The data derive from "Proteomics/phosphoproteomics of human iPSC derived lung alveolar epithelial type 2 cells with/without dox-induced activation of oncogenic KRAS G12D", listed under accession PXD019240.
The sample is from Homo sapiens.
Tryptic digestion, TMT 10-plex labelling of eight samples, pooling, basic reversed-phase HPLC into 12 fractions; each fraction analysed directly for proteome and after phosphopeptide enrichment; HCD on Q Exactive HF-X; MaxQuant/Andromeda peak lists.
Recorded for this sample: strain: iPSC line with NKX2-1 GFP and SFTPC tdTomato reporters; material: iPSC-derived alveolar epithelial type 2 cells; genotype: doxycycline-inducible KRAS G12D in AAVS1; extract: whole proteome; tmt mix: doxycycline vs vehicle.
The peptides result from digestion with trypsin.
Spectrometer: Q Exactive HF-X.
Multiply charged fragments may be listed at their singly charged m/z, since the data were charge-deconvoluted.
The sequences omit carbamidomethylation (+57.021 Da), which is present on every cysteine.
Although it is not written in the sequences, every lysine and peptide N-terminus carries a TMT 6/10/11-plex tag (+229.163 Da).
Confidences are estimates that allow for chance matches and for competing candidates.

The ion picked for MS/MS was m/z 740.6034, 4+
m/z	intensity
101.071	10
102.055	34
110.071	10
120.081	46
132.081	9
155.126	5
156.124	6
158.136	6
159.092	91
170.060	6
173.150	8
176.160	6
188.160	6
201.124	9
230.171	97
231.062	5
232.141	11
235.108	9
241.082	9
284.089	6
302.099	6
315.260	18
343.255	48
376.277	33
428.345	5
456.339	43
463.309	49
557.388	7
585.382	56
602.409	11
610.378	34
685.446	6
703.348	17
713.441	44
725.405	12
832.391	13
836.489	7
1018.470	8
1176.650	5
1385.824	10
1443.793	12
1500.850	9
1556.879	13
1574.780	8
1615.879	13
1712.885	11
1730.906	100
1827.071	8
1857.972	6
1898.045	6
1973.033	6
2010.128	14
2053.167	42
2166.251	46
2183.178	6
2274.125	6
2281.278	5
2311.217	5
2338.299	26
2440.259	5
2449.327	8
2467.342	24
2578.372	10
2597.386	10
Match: LIEAEDNMNCQMSNITVTYRDGR (prob. 0.60)
Fragment ions: 101.071 = Q immonium, 102.055 = E immonium, 230.171 = whole tag, 232.141 = y2, 315.260 = a1, 343.255 = b1, 428.345 = a2, 456.339 = b2, 557.388 = a3, 585.382 = b3